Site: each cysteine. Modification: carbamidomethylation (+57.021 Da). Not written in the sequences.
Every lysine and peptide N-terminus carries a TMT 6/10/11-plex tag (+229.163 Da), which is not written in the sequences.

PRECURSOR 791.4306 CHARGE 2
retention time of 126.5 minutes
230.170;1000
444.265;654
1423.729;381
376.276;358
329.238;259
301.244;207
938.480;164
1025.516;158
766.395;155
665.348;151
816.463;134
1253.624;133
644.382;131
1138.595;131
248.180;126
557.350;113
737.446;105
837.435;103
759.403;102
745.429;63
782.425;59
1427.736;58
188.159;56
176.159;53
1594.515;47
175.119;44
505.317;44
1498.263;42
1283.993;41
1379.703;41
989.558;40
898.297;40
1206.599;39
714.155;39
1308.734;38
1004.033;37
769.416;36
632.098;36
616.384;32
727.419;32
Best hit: VDLSTATCEK
How sure: 0.99
Chemical formula: C61[13C]8H118N14[15N]2O23S
Calculated mass: 1580.8486 Da
Precursor mass error: -1.2 ppm
Bond coverage: 9 of 9
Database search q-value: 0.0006
Protein: Integrin alpha-2 (ITGA2, P17301)
Location: 85-94
Order not shown by the fragments: none
Peak labels: y1 = 376.276; y2 = 505.317; y3 = 665.348; y4 = 766.395; y5 = 837.435; y6 = 938.480; y7 = 1025.516; y8 = 1138.595; y9 = 1253.624; b1 = 329.238; b2 = 444.265; b3 = 557.350; b4 = 644.382; b5 = 745.429; b6 = 816.463; b5-H2O = 727.419; a1 = 301.244; a4 = 616.384; prec-H2O^2 = 782.425; whole tag = 230.170

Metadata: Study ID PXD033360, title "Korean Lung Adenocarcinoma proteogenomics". The sample under study is from Homo sapiens. Experimental condition: material: lung tissue; clinical group: never-smoker lung adenocarcinoma without EGFR or ALK alteration; extract: tryptic peptides, high-pH reversed-phase fraction, global proteome; fraction: 16. The proteins were cleaved with trypsin. For these measurements the instrument was Q Exactive and fragmentation was done by HCD.